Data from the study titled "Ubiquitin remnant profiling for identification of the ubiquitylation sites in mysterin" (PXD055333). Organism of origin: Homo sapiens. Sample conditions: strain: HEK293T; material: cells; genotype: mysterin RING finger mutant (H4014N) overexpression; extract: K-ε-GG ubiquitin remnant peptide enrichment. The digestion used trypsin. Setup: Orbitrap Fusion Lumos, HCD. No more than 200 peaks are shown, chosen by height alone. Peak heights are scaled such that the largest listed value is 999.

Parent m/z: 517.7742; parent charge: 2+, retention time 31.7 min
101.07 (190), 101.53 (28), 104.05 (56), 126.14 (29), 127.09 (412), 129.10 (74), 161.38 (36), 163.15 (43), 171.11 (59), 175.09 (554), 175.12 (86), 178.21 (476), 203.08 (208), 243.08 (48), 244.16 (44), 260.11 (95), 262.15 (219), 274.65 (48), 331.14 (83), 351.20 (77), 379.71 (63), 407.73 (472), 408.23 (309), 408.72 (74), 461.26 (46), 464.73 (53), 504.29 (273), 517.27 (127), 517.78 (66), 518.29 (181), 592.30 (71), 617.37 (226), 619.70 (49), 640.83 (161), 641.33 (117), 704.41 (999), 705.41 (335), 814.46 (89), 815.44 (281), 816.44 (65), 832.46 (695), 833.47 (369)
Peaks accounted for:
175.12  y1
262.15  y2
504.29  y3
617.37  y4
704.41  y5
832.46  y6
203.08  b2
331.14  b3
814.46  y6-H2O
815.44  y6-NH3
407.73  y6-H2O^2+
408.23  y6-NH3^2+
175.09  a2
517.78  precursor^2+
260.11  internal-MQ
101.07  immonium Q
104.05  immonium M
408.72  y6-NH3^2+ iso1
705.41  y5 iso1
816.44  y6-NH3 iso1
833.47  y6 iso1
Top candidate: AMQSLK(gg)SR - high, 99%
Modifications: a diglycine remnant of ubiquitin on K6
Molecular formula: C41H75N15O14S
Mass error: -0.0 ppm
Intensity explained: 72%
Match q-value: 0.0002